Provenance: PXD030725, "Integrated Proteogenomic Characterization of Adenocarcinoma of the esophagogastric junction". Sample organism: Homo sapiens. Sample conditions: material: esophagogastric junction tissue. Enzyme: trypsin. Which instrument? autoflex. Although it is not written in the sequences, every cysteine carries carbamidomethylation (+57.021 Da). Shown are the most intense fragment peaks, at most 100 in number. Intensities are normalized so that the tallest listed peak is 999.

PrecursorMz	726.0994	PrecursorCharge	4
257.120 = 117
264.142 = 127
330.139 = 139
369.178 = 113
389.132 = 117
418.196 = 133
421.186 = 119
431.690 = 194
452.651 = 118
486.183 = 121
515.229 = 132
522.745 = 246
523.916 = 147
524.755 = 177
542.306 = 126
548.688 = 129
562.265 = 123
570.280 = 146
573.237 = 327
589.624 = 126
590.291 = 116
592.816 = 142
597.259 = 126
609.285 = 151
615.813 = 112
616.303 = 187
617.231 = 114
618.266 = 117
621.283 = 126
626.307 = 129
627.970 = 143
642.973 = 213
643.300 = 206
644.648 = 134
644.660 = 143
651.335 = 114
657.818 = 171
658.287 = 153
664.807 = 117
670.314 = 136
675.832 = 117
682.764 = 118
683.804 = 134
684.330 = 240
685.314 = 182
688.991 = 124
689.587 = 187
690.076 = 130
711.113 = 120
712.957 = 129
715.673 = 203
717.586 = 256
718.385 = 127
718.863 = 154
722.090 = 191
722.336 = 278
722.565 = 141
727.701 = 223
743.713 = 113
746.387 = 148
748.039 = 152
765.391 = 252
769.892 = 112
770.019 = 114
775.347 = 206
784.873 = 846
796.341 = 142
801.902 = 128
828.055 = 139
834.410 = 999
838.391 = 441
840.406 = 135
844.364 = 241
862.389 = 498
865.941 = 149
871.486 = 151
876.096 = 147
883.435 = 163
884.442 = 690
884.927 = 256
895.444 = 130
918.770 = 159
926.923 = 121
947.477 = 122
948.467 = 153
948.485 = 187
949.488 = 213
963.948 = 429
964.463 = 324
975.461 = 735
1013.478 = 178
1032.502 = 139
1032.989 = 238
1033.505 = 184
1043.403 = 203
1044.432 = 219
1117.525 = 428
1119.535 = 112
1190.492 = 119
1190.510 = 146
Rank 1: FQFHNTSICVVNSHLAAHIEEYER
Probability correct: 0.99
Alternative assignments: none found
Mods: only the fixed ones | Elemental formula: C128H189N37O39S | Mass error: +0.7 ppm | Explained intensity: 34% | Cleavages seen: 13 of 23 | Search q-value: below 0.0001 | Protein: Type II inositol 1,4,5-trisphosphate 5-phosphatase (INPP5B, P32019) | Taxon: Homo sapiens | Order not shown by the fragments: F3-T6, N12-S13, I19-R24
Assignments:
y14++ 834.410
y13++ 784.873
b8 975.461
b7 862.389
y6 838.391
y16++ 963.948
y9 1117.525
b7-H2O 844.364
y11++ 684.330
b17+++ 642.973
b6 775.347
b7++ 431.690
y23+++ 918.770
y12-H2O++ 718.863
b10-NH3++ 609.285
y22+++ 876.096
b18++ 1032.502
y8-NH3++ 515.229
y15+++ 589.624
y11-NH3++ 675.832
y10++ 615.813